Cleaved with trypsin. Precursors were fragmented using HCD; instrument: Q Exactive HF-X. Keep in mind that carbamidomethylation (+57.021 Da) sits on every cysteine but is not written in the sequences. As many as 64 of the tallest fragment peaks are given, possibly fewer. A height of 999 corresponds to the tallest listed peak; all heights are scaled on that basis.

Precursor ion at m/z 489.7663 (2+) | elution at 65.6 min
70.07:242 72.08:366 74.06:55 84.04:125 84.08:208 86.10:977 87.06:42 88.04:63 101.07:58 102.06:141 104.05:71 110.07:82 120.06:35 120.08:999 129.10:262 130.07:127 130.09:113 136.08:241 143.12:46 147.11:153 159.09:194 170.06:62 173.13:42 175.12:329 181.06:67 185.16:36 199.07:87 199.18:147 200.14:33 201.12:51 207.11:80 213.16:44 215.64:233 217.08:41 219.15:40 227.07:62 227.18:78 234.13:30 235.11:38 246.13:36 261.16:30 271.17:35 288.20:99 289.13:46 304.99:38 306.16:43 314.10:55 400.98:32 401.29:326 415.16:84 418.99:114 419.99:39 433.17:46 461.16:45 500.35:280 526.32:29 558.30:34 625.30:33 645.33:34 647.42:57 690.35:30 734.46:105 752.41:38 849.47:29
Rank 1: EDSFVLLR
Chance of being right: 99%
Calculated mass: 977.5182 Da
Error: -0.2 ppm
Matched intensity: 58%
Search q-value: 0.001
Measured neutral mass: 977.518 Da
Fragment assignments: 72.08 imm. V, 84.04 imm. E-H2O, 86.10 imm. L/I, 88.04 imm. D, 102.06 a1+, 120.08 imm. F, 175.12 y1+, 185.16 internal VL-CO, 199.18 internal LL-CO, 207.11 internal SF-CO, 213.16 internal VL, 217.08 a2+, 227.07 b2-H2O+, 227.18 internal LL, 235.11 internal SF, 271.17 y2-NH3+, 288.20 y2+, 314.10 b3-H2O+, 401.29 y3+, 461.16 b4-H2O+, 500.35 y4+, 647.42 y5+, 734.46 y6+, 849.47 y7+